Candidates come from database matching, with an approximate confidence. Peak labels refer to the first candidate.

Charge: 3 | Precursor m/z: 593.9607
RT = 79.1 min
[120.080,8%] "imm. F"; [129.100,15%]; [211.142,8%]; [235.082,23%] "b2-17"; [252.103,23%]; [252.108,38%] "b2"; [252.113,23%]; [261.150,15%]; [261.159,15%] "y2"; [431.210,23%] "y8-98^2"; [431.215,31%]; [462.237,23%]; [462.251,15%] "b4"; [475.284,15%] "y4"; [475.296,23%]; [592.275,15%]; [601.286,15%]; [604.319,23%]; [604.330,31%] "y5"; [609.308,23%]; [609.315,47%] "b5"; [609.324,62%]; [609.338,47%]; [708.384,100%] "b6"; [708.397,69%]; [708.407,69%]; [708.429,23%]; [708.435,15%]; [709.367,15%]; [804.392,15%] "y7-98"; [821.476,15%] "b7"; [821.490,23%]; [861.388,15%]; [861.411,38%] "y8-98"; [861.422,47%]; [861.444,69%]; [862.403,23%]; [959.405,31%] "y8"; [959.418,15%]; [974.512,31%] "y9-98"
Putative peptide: NHPLFVIGS[Phospho]METLNK
ID confidence: firm
Not ruled out: none
Modified residues: phosphorylation on S9; Mass error: +9.9 ppm; Matched intensity: 38%; Bonds covered: 8 of 14; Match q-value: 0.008; From protein: Pyruvate kinase (CHLRE_02g147900v5, A0A2K3E3L1); Residues: 589-603; Neutral mass: 1778.860 Da; Peptide ends: one end was not made by the enzyme; Order not shown by the fragments: N1-H2, P3-L4, G8-M10, T12-L13, N14-K15

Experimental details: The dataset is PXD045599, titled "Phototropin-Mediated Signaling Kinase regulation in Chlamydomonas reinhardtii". Sample: Chlamydomonas reinhardtii. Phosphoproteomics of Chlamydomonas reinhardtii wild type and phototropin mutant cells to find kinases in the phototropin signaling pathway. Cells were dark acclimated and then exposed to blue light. The digestion used trypsin. The spectra were recorded on TripleTOF 5600.